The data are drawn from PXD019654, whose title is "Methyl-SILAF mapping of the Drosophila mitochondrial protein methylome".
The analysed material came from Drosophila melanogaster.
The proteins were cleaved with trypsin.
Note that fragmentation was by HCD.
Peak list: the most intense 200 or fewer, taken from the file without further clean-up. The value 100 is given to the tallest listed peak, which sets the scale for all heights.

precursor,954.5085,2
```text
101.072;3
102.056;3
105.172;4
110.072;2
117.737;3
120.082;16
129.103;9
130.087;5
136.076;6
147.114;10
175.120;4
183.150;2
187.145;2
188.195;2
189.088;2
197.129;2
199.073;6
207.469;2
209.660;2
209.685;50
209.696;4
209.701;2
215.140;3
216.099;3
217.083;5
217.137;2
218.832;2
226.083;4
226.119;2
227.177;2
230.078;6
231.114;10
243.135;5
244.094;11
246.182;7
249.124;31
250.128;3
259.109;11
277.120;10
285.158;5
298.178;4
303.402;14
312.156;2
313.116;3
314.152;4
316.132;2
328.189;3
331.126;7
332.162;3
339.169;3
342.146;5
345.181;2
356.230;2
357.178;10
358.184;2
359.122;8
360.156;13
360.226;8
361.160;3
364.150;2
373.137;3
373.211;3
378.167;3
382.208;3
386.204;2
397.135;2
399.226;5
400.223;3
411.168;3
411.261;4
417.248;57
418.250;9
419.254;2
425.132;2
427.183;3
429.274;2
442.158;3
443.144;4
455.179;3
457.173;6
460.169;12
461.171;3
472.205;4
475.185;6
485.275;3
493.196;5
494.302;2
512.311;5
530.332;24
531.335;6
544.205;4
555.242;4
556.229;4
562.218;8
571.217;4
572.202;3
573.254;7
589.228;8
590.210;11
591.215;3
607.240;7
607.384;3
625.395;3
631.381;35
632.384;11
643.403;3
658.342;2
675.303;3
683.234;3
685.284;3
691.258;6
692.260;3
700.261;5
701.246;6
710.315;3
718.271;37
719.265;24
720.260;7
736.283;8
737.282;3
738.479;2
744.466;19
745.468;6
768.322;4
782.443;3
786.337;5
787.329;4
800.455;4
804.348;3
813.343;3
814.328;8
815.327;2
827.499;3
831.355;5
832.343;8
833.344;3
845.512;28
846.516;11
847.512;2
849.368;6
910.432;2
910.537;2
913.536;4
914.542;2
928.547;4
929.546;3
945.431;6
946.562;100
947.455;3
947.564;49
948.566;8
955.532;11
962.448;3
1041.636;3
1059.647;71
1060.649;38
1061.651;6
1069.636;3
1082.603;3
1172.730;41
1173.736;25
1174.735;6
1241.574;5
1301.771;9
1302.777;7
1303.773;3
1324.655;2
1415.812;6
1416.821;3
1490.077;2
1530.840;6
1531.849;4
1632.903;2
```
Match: EFTDNELITTLTIGNVK (99%)
Mass error: +7.2 ppm | Backbone bonds with an ion: 15 of 16 | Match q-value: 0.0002 | Source protein: Fatty acid-binding protein, muscle (fabp, Q9VGM2) | Location: 106-122 | Taxon: Drosophila melanogaster | Precursor neutral mass: 1907.002 Da | Stretches of unproven order: E1-F2
Fragment annotation:
| m/z | ion |
|---|---|
| 102.056 | a1 |
| 120.082 | immonium F |
| 129.103 | y1-H2O |
| 130.087 | y1-NH3 |
| 147.114 | y1 |
| 187.145 | internal IT-CO |
| 189.088 | internal TD-CO |
| 197.129 | internal IT-H2O |
| 199.073 | internal TD-H2O |
| 215.140 | internal IT |
| 216.099 | internal NE-CO |
| 217.083 | internal TD |
| 226.083 | internal NE-H2O |
| 227.177 | internal LI |
| 230.078 | internal DN |
| 243.135 | internal EL |
| 244.094 | internal NE |
| 246.182 | y2 |
| 249.124 | a2 |
| 250.128 | a2 iso1 |
| 259.109 | b2-H2O |
| 277.120 | b2 |
| 285.158 | internal IGN |
| 313.116 | internal TDN-H2O |
| 331.126 | internal TDN |
| 339.169 | internal NEL-H2O |
| 357.178 | internal NEL |
| 358.184 | internal NEL iso1 |
| 359.122 | internal DNE |
| 360.156 | b3-H2O |
| 360.226 | y3 |
| 361.160 | b3-H2O iso1 |
| 364.150 | internal FTD |
| 378.167 | b3 |
| 386.204 | internal TIGN |
| 400.223 | y4-NH3 |
| 417.248 | y4 |
| 418.250 | y4 iso1 |
| 419.254 | y4 iso2 |
| 429.274 | internal LITT |
| 460.169 | internal TDNE |
| 461.171 | internal TDNE iso1 |
| 472.205 | internal DNEL |
| 475.185 | b4-H2O |
| 493.196 | b4 |
| 530.332 | y5 |
| 531.335 | y5 iso1 |
| 589.228 | b5-H2O |
| 590.210 | b5-NH3 |
| 591.215 | b5-NH3 iso1 |
| 607.240 | b5 |
| 631.381 | y6 |
| 632.384 | y6 iso1 |
| 718.271 | b6-H2O |
| 736.283 | b6 |
| 737.282 | b6 iso1 |
| 744.466 | y7 |
| 745.468 | y7 iso1 |
| 827.499 | y8-H2O |
| 831.355 | b7-H2O |
| 832.343 | b7-NH3 |
| 833.344 | b7-NH3 iso1 |
| 845.512 | y8 |
| 846.516 | y8 iso1 |
| 847.512 | y8 iso2 |
| 849.368 | b7 |
| 928.547 | y9-H2O |
| 929.546 | y9-H2O iso1 |
| 945.431 | b8-NH3 |
| 946.562 | y9 |
| 947.564 | y9 iso1 |
| 948.566 | y9 iso2 |
| 962.448 | b8 |
| 1041.636 | y10-H2O |
| 1059.647 | y10 |
| 1060.649 | y10 iso1 |
| 1061.651 | y10 iso2 |
| 1172.730 | y11 |
| 1173.736 | y11 iso1 |
| 1174.735 | y11 iso2 |
| 1301.771 | y12 |
| 1302.777 | y12 iso1 |
| 1303.773 | y12 iso2 |
| 1415.812 | y13 |
| 1416.821 | y13 iso1 |
| 1530.840 | y14 |
| 1531.849 | y14 iso1 |